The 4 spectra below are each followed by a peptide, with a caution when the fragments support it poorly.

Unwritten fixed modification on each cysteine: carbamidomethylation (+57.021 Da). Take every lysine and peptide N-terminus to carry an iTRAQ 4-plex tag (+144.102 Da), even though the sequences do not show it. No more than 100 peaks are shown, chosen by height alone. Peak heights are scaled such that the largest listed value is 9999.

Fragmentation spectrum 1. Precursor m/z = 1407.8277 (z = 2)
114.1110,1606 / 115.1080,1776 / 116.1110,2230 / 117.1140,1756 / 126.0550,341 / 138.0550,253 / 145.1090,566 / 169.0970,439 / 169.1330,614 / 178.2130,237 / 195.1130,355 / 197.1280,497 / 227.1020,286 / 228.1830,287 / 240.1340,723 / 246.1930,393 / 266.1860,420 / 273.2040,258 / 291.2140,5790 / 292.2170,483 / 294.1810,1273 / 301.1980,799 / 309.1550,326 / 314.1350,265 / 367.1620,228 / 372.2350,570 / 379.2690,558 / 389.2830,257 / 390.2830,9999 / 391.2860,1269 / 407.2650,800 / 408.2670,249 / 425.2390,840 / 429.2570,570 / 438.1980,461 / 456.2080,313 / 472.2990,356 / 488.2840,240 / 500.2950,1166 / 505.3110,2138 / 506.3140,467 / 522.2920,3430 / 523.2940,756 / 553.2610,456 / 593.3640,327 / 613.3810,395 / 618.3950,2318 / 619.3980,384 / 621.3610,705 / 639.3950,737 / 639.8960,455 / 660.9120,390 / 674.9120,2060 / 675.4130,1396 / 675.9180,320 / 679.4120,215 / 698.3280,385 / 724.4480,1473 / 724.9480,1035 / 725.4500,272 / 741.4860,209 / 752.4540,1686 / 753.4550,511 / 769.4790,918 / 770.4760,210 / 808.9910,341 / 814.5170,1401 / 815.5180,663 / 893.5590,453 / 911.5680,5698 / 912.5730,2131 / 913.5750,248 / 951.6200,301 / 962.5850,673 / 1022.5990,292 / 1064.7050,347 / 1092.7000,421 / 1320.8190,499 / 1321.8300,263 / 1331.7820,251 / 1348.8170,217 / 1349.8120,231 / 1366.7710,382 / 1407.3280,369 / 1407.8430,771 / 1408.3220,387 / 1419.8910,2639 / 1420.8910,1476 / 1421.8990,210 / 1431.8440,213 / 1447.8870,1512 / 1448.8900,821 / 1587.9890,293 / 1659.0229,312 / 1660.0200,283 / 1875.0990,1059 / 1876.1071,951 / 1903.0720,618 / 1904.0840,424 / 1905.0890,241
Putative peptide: GVAGALRPLLQGAVPAASEPPVLDVK with an M+1 precursor [0.99]
Theoretical neutral mass: 2812.6418 Da
Matched intensity: 90%
Fragment ions:
m/z 114.1110: tag reporter
m/z 115.1080: tag reporter
m/z 116.1110: tag reporter
m/z 117.1140: tag reporter
m/z 145.1090: whole tag
m/z 169.0970: PA internal
m/z 169.1330: VP-CO internal
m/z 195.1130: PP internal
m/z 197.1280: VP internal
m/z 227.1020: EP internal
m/z 240.1340: PAA internal
m/z 273.2040: a2
m/z 291.2140: y1
m/z 292.2170: y1 M+1
m/z 294.1810: PPV internal
m/z 301.1980: b2
m/z 314.1350: SEP internal
m/z 372.2350: b3
m/z 390.2830: y2
m/z 391.2860: y2 M+1
m/z 407.2650: PPVL internal
m/z 408.2670: PPVL internal M+1
m/z 425.2390: PVLD internal
m/z 429.2570: b4
m/z 456.2080: PAASE internal
m/z 472.2990: a5
m/z 488.2840: y3-NH3
m/z 500.2950: b5
m/z 505.3110: y3
m/z 506.3140: y3 M+1
m/z 522.2920: PPVLD internal
m/z 523.2940: PPVLD internal M+1
m/z 553.2610: PAASEP internal
m/z 613.3810: b6
m/z 618.3950: y4
m/z 619.3980: y4 M+1
m/z 621.3610: PPVLDV internal
m/z 674.9120: b13++
m/z 675.4130: b13++ M+1
m/z 675.9180: b13++ M+2
m/z 724.4480: b14++
m/z 724.9480: b14++ M+1
m/z 725.4500: b14++ M+2
m/z 741.4860: a7
m/z 752.4540: b7-NH3
m/z 753.4550: b7-NH3 M+1
m/z 769.4790: b7
m/z 770.4760: b7 M+1
m/z 814.5170: y6
m/z 815.5180: y6 M+1
m/z 893.5590: y7-H2O
m/z 911.5680: y7
m/z 912.5730: y7 M+1
m/z 913.5750: y7 M+2
m/z 962.5850: b9-NH3
m/z 1022.5990: y8-H2O
m/z 1064.7050: a10
m/z 1092.7000: b10
m/z 1320.8190: a13
m/z 1321.8300: a13 M+1
m/z 1331.7820: b13-NH3
m/z 1348.8170: b13
m/z 1349.8120: b13 M+1
m/z 1366.7710: y12
m/z 1407.3280: parent++
m/z 1419.8910: a14
m/z 1420.8910: a14 M+1
m/z 1421.8990: a14 M+2
m/z 1447.8870: b14
m/z 1448.8900: b14 M+1
m/z 1875.0990: a19
m/z 1876.1071: a19 M+1
m/z 1903.0720: b19
m/z 1904.0840: b19 M+1
m/z 1905.0890: b19 M+2

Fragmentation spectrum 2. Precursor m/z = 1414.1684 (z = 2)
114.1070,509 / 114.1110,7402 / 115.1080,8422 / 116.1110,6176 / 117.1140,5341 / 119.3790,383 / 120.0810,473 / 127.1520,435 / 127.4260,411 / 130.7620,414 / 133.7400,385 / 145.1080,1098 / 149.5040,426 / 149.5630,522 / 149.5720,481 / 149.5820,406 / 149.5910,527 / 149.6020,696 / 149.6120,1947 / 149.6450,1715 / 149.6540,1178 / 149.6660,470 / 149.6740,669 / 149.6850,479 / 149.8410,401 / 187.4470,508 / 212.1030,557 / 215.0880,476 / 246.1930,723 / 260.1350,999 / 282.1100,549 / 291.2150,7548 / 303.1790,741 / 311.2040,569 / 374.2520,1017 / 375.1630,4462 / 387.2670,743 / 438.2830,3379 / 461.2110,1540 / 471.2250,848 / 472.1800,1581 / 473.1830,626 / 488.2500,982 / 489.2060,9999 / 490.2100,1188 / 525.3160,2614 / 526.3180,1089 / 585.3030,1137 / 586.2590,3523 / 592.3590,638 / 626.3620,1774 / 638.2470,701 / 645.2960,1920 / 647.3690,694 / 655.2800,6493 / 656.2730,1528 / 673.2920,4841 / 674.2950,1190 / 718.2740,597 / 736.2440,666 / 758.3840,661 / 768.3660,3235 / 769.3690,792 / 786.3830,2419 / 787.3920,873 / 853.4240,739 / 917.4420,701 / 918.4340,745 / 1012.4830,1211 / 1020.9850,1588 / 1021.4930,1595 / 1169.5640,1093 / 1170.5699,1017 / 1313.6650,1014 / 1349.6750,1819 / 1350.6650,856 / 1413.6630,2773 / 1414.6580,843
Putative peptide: DDNPSLPPFERPEAEAMCTSFK with an M+1 precursor [0.99]
Theoretical neutral mass: 2825.3244 Da
Matched intensity: 76%
Fragment ions:
m/z 114.1070: tag reporter
m/z 114.1110: tag reporter
m/z 115.1080: tag reporter
m/z 116.1110: tag reporter
m/z 117.1140: tag reporter
m/z 120.0810: imm F
m/z 145.1080: whole tag
m/z 212.1030: NP internal
m/z 260.1350: b1
m/z 291.2150: y1
m/z 375.1630: b2
m/z 438.2830: y2
m/z 461.2110: a3
m/z 471.2250: PPFE internal
m/z 472.1800: b3-NH3
m/z 473.1830: b3-NH3 M+1
m/z 489.2060: b3
m/z 490.2100: b3 M+1
m/z 525.3160: y3
m/z 526.3180: y3 M+1
m/z 586.2590: b4
m/z 626.3620: y4
m/z 645.2960: a5
m/z 655.2800: b5-H2O
m/z 673.2920: b5
m/z 674.2950: b5 M+1
m/z 758.3840: a6
m/z 768.3660: b6-H2O
m/z 769.3690: b6-H2O M+1
m/z 786.3830: b6
m/z 787.3920: b6 M+1
m/z 917.4420: y6
m/z 1020.9850: b17++
m/z 1021.4930: b17++ M+1
m/z 1169.5640: y19++
m/z 1413.6630: parent++

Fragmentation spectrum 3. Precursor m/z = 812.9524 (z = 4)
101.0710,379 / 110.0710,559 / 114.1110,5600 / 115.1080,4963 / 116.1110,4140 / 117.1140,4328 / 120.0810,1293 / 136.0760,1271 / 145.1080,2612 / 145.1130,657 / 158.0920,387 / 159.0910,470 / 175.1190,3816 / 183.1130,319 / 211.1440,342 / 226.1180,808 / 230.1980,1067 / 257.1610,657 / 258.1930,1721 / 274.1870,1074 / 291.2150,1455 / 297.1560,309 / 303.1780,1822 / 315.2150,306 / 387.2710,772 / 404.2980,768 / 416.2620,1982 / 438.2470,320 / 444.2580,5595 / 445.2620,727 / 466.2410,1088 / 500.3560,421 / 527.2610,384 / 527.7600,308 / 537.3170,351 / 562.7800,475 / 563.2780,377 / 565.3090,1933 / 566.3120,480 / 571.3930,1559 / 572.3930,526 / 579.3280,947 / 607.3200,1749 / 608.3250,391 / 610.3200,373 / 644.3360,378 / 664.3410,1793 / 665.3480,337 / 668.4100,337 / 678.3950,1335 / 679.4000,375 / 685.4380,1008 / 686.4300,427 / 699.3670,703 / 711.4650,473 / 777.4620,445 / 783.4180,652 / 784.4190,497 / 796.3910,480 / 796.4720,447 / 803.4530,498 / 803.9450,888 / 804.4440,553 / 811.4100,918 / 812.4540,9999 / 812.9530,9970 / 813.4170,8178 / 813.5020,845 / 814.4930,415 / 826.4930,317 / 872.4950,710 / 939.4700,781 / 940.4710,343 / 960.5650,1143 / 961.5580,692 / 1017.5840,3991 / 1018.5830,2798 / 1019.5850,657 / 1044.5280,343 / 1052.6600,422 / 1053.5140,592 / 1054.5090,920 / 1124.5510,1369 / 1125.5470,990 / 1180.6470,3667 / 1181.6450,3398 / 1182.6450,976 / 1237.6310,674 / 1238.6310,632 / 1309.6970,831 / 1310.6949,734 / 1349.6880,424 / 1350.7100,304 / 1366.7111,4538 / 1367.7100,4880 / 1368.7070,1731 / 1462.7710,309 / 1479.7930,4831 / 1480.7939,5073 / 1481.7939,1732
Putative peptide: ASYVIVPQYGNFSPTSNLLLLDLGHLK with an M+1 precursor [0.45]; ASYVIVPQYGN[+0.9840]FSPTSNLLLLDLGHLK [0.20]; ASYVIVPQYGNFSPTSN[+0.9840]LLLLDLGHLK [0.20]
Fragment ions (first sequence):
m/z 101.0710: imm Q
m/z 110.0710: imm H
m/z 114.1110: tag reporter
m/z 115.1080: tag reporter
m/z 116.1110: tag reporter
m/z 117.1140: tag reporter
m/z 120.0810: imm F
m/z 136.0760: imm Y
m/z 145.1080: whole tag
m/z 274.1870: y1-NH3
m/z 291.2150: y1
m/z 303.1780: b2
m/z 387.2710: y2-NH3
m/z 404.2980: y2
m/z 438.2470: a3
m/z 466.2410: b3
m/z 537.3170: a4
m/z 565.3090: b4
m/z 566.3120: b4 M+1
m/z 678.3950: b5
m/z 679.4000: b5 M+1
m/z 711.4650: y5
m/z 777.4620: b6
m/z 826.4930: y6
m/z 1052.6600: y8

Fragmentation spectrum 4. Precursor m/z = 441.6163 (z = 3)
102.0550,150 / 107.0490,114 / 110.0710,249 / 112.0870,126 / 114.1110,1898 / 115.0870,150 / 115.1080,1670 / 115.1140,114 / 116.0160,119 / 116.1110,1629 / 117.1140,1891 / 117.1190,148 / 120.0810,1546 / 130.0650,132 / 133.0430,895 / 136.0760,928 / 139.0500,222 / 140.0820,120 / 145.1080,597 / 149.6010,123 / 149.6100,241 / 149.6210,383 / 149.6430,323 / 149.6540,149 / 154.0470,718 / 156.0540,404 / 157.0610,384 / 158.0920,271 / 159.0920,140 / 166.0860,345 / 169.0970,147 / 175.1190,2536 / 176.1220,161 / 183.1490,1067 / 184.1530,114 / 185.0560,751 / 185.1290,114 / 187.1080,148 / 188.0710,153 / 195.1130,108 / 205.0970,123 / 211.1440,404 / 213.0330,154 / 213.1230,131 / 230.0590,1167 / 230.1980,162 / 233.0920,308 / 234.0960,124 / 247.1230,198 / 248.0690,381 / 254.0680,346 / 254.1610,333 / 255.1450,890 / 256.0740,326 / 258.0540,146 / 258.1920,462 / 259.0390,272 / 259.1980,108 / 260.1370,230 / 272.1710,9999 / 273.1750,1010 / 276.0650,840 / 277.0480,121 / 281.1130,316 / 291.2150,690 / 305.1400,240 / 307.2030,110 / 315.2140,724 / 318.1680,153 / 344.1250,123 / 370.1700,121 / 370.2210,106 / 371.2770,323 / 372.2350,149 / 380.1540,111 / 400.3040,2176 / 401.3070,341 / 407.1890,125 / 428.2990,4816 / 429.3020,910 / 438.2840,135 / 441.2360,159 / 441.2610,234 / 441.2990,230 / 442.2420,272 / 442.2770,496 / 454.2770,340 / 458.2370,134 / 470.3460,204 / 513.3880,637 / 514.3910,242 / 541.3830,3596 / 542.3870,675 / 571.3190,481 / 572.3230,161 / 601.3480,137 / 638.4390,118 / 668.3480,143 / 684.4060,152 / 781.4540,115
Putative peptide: LGLIPILADPR with an M+1 precursor [0.99]
Theoretical neutral mass: 1320.8251 Da
Matched intensity: 69%
Fragment ions:
m/z 112.0870: imm R-NH3
m/z 114.1110: tag reporter
m/z 115.1080: tag reporter
m/z 115.1140: tag reporter
m/z 116.1110: tag reporter
m/z 117.1140: tag reporter
m/z 117.1190: tag reporter
m/z 145.1080: whole tag
m/z 158.0920: y1-NH3
m/z 175.1190: y1
m/z 176.1220: y1 M+1
m/z 183.1490: IP-CO internal
m/z 184.1530: IP-CO internal M+1
m/z 185.1290: LA internal
m/z 211.1440: IP internal
m/z 230.1980: a1
m/z 254.1610: y2-H2O
m/z 255.1450: y2-NH3
m/z 258.1920: b1
m/z 259.1980: b1 M+1
m/z 272.1710: y2
m/z 273.1750: y2 M+1
m/z 315.2140: b2
m/z 370.1700: y3-NH3
m/z 400.3040: a3
m/z 401.3070: a3 M+1
m/z 428.2990: b3
m/z 429.3020: b3 M+1
m/z 458.2370: y4
m/z 513.3880: a4
m/z 514.3910: a4 M+1
m/z 541.3830: b4
m/z 542.3870: b4 M+1
m/z 571.3190: y5
m/z 572.3230: y5 M+1
m/z 638.4390: b5
m/z 684.4060: y6
m/z 781.4540: y7

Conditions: The biological source of the sample is Mus musculus. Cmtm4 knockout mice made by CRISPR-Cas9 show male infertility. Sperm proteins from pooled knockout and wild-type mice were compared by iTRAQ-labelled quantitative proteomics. Experimental condition: material: sperm; itraq mix: Cmtm4 knockout and wild type. Proteolysis was carried out with trypsin. The instrument used was Q Exactive.